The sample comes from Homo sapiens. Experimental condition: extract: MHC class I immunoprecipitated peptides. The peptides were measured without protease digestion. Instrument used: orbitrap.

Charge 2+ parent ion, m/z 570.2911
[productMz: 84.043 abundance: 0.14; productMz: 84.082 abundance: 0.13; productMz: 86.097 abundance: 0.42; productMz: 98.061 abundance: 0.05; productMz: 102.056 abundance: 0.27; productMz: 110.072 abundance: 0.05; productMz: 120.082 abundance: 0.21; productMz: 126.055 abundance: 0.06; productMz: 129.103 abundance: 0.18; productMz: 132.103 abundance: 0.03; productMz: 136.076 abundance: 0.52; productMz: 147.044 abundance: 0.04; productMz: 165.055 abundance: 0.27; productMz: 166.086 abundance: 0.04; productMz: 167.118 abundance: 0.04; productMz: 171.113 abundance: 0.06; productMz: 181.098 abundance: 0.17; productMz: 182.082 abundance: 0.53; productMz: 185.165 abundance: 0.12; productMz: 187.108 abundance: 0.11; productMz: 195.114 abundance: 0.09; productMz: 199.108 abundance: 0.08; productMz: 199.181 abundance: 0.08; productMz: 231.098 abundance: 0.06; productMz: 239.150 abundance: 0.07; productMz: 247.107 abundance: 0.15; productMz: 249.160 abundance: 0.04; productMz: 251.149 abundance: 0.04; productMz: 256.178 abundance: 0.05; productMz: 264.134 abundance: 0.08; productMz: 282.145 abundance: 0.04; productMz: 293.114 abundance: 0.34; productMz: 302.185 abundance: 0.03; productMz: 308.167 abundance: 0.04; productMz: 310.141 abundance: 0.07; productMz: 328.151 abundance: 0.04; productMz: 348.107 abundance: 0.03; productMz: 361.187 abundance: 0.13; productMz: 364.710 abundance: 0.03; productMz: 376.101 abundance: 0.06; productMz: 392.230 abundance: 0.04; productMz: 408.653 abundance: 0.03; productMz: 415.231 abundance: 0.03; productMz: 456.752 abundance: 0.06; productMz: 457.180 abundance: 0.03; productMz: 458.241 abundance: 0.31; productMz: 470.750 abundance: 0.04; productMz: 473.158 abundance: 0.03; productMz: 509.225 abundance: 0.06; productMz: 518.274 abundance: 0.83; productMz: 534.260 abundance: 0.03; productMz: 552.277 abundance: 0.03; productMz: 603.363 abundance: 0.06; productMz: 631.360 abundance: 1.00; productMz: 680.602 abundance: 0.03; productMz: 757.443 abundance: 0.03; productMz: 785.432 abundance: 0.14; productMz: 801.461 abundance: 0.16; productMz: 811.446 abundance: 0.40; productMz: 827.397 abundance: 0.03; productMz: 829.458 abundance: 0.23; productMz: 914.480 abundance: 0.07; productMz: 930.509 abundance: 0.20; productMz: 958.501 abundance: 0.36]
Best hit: VRFDLPTEY
Estimated probability: 99%
Monoisotopic mass: 1138.5659 Da | Matched intensity: 69% | Bond coverage: 6 of 8 | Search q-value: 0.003 | Source protein: Endoribonuclease Dicer (DICER1, Q9UPY3) | Protein positions: 535-543 | Taxon: Homo sapiens | Measured neutral mass: 1138.568 Da
Annotation: imm(E-H2O) 84.043, imm(L/I) 86.097, imm(E) 102.056, imm(F) 120.082, imm(Y) 136.076, int PT-CO 171.113, int PT-H2O 181.098, y1 182.082, int PT 199.108, int TE 231.098, b2-NH3 239.150, b2 256.178, y2-H2O 293.114, int PTE-H2O 310.141, int PTE 328.151, b6++ 364.710, b7++ 415.231, b8-H2O++ 470.750, y4 509.225, b4 518.274, a5 603.363, b5 631.360, a7 801.461, b7-H2O 811.446, b7 829.458, a8 930.509, b8 958.501